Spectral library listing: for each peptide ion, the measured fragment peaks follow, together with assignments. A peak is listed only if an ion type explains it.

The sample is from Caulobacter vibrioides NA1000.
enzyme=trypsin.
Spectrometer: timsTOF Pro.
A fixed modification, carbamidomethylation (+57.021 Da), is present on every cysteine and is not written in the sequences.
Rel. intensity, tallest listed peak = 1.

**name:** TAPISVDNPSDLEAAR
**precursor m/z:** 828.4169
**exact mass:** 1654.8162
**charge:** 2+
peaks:
270.142  0.03 [b3], 298.175  0.05 [int. PIS], 317.192  0.02 [y3], 355.234  0.05 [a4], 383.228  0.07 [b4], 397.241  0.02 [int. PISV], 442.269  0.02 [a5], 446.240  0.02 [y4]
452.256  0.01 [b5-H2O], 470.256  0.02 [b5], 512.272  0.08 [int. PISVD], 551.319  0.08 [b6-H2O], 559.319  0.04 [y5], 569.330  0.02 [b6], 626.314  0.06 [int. PISVDN], 666.352  0.01 [b7-H2O]
684.360  0.04 [b7], 733.362  0.01 [y14-H2O^2], 761.374  0.04 [y7], 780.384  0.03 [b8-H2O], 798.398  0.01 [b8], 819.901  0.03 [prec-NH3^2], 858.432  0.17 [y8], 972.474  0.05 [y9]
1087.502  0.16 [y10], 1186.577  0.08 [y11], 1273.605  0.13 [y12], 1466.729  0.06 [y14-NH3], 1483.743  1.00 [y14], 1554.777  0.06 [y15], 1655.827  0.27 [prec]
END
ID confidence: very high

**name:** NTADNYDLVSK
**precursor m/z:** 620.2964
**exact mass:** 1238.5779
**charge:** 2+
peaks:
217.119  0.10 [y2-NH3], 234.145  0.20 [y2], 287.133  0.06 [b3], 392.182  0.10 [int. YDL], 402.160  0.10 [b4], 446.297  0.32 [y4], 508.169  0.06 [int. DNYD], 516.210  0.14 [b5]
554.270  0.07 [y10-H2O^2], 561.326  0.25 [y5], 662.244  0.05 [b6-NH3], 724.388  0.44 [y6], 838.427  0.25 [y7], 936.448  0.08 [y8-NH3], 953.457  0.59 [y8], 1024.493  1.00 [y9]
END
ID confidence: very high